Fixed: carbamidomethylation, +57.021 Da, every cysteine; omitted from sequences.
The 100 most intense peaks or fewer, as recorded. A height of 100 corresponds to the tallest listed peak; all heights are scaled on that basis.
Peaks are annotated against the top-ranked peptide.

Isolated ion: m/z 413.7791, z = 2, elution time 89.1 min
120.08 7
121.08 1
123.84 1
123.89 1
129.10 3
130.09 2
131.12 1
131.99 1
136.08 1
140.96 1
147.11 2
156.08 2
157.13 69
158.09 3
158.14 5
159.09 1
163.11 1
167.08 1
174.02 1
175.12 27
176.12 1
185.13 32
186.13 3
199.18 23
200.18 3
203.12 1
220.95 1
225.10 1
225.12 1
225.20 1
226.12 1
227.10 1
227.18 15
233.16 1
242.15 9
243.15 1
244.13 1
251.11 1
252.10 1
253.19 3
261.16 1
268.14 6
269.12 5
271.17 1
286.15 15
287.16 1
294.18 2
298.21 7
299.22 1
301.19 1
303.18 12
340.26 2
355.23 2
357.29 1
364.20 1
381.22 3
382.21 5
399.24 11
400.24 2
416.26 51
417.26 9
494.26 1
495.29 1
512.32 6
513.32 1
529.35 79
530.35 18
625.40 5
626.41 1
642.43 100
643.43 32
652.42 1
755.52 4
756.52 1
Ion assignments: 175.12: y1, 303.18: y2, 416.26: y3, 529.35: y4, 642.43: y5, 755.52: y6, 185.13: b2, 298.21: b3, 158.09: y1-NH3, 286.15: y2-NH3, 399.24: y3-NH3, 512.32: y4-NH3, 625.40: y5-NH3, 157.13: a2, 199.18: internal-LL-CO, 227.18: internal-LL, 242.15: internal-LQ, 340.26: internal-LLL, 355.23: internal-LLQ, 158.14: a2 isotope, 176.12: y1 isotope, 186.13: b2 isotope, 200.18: internal-LL-CO isotope, 287.16: y2-NH3 isotope, 299.22: b3 isotope, 400.24: y3-NH3 isotope, 417.26: y3 isotope, 513.32: y4-NH3 isotope, 530.35: y4 isotope, 626.41: y5-NH3 isotope, 643.43: y5 isotope, 756.52: y6 isotope
Likeliest peptide: ALLLLQR - confident, 99%
Mods: none
Theoretical neutral mass: 825.5436 Da
Error: +0.0 ppm
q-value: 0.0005
From protein: Telomere length regulation protein TEL2 homolog (TELO2, Q9Y4R8)
Position in protein: 820-826
Stretches of unproven order: none

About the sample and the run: The origin of the sample is Homo sapiens. The sample: strain: HEK293T; material: cells; genotype: 3x-FLAG-viperin overexpression; treatment: anti-FLAG pull-down; extract: anti-FLAG immunoprecipitation. The proteins underwent trypsin digestion. The mass spectrometer used was Orbitrap Fusion, with HCD as the fragmentation method.